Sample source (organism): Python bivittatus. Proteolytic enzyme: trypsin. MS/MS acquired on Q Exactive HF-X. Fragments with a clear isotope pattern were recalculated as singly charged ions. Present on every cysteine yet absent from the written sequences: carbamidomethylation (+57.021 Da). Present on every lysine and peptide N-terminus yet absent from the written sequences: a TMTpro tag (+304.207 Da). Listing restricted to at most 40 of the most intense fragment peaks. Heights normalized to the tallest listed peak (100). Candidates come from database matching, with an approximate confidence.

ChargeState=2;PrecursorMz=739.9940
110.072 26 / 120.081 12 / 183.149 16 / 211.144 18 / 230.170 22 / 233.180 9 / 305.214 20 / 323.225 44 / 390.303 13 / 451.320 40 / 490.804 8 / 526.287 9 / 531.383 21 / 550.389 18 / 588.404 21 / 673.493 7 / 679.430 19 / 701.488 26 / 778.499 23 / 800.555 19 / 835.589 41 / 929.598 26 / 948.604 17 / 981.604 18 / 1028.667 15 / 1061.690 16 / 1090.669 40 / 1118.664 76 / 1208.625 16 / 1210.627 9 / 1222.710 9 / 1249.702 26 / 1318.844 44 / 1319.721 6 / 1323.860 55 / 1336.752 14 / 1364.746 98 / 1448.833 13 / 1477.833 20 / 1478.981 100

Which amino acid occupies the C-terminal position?
K, lysine.

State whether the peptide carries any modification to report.
The answer is no.

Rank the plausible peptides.
LLGIVEVK
Confidence in the match: almost certain, 99%

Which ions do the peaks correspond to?
451.320: y1; 550.389: y2; 679.430: y3; 778.499: y4; 948.604: y6; 1061.690: y7; 531.383: b2; 588.404: b3; 701.488: b4; 800.555: b5; 929.598: b6; 1028.667: b7; 390.303: a1; 673.493: a4; 1478.981: prec; 305.214: cleaved tag